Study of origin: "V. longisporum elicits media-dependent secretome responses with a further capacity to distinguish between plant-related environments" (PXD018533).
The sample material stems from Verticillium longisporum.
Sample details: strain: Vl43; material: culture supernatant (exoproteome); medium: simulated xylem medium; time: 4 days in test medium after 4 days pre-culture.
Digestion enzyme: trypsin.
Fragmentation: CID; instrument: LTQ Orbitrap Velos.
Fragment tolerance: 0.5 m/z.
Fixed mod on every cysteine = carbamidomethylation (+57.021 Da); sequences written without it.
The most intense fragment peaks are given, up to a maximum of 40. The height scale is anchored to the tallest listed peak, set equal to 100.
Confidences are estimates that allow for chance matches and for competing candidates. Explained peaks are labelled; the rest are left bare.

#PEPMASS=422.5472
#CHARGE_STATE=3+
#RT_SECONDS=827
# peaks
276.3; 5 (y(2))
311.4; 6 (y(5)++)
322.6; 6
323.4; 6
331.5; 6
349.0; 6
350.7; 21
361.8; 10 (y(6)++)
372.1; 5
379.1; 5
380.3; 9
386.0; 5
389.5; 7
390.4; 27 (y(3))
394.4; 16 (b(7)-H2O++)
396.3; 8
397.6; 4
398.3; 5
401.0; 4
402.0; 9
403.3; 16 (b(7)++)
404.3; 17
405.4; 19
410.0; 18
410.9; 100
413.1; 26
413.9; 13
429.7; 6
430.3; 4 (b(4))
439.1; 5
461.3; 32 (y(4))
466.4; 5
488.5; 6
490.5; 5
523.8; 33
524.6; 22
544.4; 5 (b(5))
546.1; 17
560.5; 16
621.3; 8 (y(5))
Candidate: KTSLNTCANTR
Confidence: very high, 99%
Close rivals: none found
Modifications: only the fixed ones
Precursor error: +0.3 ppm
Backbone bonds with an ion: 6 of 10
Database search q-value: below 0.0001
Stretches of unproven order: K1-L4, T10-R11